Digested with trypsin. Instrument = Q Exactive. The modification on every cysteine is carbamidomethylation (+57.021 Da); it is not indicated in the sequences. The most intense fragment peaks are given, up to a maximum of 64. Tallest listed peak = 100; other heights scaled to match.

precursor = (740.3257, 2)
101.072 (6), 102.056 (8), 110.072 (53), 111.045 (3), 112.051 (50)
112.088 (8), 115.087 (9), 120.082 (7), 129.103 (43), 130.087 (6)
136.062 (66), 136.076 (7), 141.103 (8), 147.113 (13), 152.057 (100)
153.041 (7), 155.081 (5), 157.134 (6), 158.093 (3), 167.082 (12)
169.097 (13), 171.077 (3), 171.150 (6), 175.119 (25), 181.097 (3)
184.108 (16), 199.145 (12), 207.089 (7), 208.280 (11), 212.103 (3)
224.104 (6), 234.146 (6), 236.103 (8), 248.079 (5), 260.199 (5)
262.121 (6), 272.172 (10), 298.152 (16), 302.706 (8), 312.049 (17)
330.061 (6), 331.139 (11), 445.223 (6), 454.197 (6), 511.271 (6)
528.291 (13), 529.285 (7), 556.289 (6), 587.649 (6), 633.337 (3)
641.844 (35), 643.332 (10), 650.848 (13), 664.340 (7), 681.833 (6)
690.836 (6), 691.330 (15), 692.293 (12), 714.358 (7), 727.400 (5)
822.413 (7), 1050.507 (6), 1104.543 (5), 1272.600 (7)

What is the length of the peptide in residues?
It contains 12 residues.

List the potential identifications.
1) HS(ph)AYQVADQQPR (very high)

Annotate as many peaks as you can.
101.072 (Q immonium); 110.072 (H immonium); 112.088 (R-NH3 immonium); 136.076 (Y immonium); 158.093 (y1-NH3); 175.119 (y1); 207.089 (b2-H3PO4); 272.172 (y2); 528.291 (y4); 691.330 (precursor-H3PO4 2+); 714.358 (y6); 1104.543 (y9)